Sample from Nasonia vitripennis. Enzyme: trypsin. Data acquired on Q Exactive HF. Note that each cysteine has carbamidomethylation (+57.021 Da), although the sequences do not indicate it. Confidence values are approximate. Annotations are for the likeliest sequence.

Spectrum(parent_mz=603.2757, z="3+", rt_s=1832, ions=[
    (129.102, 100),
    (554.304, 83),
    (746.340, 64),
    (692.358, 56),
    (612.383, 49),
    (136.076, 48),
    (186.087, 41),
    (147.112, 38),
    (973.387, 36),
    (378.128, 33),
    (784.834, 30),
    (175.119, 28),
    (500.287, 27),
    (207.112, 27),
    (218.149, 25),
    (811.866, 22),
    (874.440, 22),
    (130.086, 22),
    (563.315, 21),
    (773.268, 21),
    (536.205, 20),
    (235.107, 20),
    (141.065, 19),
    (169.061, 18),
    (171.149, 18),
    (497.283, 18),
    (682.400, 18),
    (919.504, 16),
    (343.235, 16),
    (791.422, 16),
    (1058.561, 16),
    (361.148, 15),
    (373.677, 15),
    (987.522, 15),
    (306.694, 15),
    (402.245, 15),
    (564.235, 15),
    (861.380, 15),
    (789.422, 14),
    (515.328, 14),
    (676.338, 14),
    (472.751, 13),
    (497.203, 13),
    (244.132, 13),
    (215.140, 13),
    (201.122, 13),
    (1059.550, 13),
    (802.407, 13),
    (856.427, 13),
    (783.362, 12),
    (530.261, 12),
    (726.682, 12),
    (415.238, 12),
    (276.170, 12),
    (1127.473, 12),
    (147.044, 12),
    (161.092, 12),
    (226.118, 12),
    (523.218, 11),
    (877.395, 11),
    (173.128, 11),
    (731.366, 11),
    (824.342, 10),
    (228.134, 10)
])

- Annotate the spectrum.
  y1 at 147.112 | y4 at 536.205 | y6 at 746.340 | y6 2+ at 373.677 | y7 at 861.380 | y9 at 1127.473 | y9 2+ at 564.235 | y12 2+ at 783.362 | y13 2+ at 811.866 | b2 at 186.087 | y1-H2O at 129.102 | y1-NH3 at 130.086 | y2-H2O at 244.132 | y8-NH3 at 973.387 | b2-NH3 at 169.061 | b9-NH3 2+ at 523.218 | imm(Y) at 136.076

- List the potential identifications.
  ANGYFKHEDPLNCDK
Reliability: very high, 99%
Looks chimeric with: SRPSTFPTIAK, charge 2, m/z 602.84; its peaks: y2 at 218.149 | b6 at 676.338 | b8 at 874.440 | b9 at 987.522 | b10 at 1058.561